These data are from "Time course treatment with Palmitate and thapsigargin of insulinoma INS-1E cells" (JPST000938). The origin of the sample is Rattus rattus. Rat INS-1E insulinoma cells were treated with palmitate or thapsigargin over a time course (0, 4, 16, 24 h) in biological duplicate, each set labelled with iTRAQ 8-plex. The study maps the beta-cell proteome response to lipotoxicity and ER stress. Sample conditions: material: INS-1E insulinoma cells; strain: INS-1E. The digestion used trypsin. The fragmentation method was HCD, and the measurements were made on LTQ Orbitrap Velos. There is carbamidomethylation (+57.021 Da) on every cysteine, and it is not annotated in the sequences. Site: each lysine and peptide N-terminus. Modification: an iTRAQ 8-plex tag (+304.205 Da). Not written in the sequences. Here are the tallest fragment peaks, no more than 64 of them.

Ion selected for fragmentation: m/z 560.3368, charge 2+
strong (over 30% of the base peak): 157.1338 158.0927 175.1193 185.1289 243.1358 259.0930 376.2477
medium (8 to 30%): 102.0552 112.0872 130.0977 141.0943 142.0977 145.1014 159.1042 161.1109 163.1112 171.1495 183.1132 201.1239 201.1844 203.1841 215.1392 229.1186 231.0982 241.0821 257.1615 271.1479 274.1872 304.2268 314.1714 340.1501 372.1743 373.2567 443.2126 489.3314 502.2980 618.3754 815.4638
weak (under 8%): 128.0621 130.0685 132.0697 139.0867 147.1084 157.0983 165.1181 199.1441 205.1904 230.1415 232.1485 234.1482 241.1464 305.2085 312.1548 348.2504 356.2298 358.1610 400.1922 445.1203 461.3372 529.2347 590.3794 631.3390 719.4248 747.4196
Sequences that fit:
  ALEEVVR | confident, 99%
Modifications: only the fixed ones; Theoretical neutral mass: 1118.6602 Da; Backbone bonds with an ion: 6 of 6; Precursor neutral mass: 1118.659 Da; Stretches of unproven order: none
Fragment ions: Imm-E 102.06 | Imm-R-NH3 112.09 | y1-NH3 158.09 | y1 175.12 | y4-NH3^2 243.14 | y2-NH3 257.16 | y2 274.19 | intact tag 305.21 | int(EEV-H2O) 340.15 | a1 348.25 | y3-NH3 356.23 | int(EEV) 358.16 | int(LEE) 372.17 | y3 373.26 | b1 376.25 | a2 461.34 | b2 489.33 | y4 502.30 | a3 590.38 | b3 618.38 | y5 631.34 | a4 719.42 | b4 747.42